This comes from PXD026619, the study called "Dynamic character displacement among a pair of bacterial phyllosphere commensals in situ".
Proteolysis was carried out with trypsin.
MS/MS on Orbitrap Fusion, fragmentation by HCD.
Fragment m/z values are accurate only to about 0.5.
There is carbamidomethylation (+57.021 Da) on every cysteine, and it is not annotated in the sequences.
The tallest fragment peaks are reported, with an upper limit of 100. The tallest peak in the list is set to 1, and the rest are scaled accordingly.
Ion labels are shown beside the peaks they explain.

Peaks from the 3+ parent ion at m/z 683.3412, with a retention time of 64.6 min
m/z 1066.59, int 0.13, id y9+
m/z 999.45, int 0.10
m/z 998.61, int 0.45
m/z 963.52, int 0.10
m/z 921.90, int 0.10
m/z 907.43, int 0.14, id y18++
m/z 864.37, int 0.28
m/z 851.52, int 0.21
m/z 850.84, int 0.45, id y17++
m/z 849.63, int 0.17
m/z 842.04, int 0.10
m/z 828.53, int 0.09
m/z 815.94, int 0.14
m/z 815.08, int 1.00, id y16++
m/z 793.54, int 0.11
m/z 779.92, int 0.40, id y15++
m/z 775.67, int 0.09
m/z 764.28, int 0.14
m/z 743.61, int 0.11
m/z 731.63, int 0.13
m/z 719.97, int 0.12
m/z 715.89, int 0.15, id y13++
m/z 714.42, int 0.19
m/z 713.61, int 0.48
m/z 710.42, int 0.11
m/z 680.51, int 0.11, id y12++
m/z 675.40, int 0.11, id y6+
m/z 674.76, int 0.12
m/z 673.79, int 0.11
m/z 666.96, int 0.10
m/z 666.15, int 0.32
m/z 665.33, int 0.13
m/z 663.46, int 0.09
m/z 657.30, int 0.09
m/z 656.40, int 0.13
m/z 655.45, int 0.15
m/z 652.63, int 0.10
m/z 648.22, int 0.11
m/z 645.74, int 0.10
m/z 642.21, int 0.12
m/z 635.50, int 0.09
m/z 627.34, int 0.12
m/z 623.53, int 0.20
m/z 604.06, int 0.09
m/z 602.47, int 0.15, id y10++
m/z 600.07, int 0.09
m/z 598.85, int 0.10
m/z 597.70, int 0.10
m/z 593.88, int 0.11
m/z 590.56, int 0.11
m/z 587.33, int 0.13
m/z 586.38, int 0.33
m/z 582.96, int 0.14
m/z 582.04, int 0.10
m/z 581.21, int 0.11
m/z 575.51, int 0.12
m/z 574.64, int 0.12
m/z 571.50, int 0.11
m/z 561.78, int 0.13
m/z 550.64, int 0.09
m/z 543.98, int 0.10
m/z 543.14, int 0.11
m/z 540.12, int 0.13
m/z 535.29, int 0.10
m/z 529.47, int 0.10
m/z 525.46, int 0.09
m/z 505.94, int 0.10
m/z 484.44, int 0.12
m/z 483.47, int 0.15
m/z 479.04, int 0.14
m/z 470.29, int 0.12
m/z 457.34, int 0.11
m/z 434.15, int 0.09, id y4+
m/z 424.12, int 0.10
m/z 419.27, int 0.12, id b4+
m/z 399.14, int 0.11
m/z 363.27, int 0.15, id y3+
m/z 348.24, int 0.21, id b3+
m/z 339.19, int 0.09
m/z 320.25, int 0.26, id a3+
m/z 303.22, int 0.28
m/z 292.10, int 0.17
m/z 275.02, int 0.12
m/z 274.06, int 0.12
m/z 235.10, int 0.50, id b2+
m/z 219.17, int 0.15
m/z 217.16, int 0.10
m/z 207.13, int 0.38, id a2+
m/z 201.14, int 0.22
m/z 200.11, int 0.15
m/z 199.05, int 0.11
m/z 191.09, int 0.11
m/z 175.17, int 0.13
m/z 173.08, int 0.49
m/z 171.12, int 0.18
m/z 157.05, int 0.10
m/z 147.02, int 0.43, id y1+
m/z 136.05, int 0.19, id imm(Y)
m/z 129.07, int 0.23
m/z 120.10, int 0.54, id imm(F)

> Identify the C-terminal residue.
Lysine, symbol K.

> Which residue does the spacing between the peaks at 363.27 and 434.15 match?
Spacing 70.88 -> alanine (A), residue mass 71.04.

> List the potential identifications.
AYIAAGAAGVHFEDQLASEK [high]

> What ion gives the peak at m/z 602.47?
mz=602.47; ion=y10++; description=the last 10 residues (HFEDQLASEK), charge 2+

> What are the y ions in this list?
y1, y3, y4, y6, y9, y10, y12, y13, y15, y16, y17 and y18.